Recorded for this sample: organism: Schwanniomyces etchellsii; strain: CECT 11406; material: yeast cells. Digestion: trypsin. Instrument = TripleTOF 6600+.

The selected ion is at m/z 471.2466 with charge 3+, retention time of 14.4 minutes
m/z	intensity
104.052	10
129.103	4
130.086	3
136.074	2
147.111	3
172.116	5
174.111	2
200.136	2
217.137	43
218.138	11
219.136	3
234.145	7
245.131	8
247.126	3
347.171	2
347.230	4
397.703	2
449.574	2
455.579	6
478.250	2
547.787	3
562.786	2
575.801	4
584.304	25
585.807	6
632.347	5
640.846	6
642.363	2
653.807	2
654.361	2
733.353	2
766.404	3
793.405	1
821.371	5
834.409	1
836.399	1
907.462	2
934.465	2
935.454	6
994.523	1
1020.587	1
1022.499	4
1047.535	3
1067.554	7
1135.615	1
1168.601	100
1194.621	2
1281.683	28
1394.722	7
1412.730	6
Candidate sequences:
  MITADRDYVLSK | 0.90
Modifications: none
Elemental formula: C61H102N16O20S
Precursor mass error: +0.2 ppm
Cleavages seen: 5 of 11
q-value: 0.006
Measured neutral mass: 1410.718 Da
Annotation: 104.05 imm. M; 129.10 y1-H2O; 130.09 y1-NH3; 136.07 imm. Y; 147.11 y1; 217.14 a2; 234.15 y2; 245.13 b2; 347.23 y3; 584.30 y10 2+; 640.85 y11 2+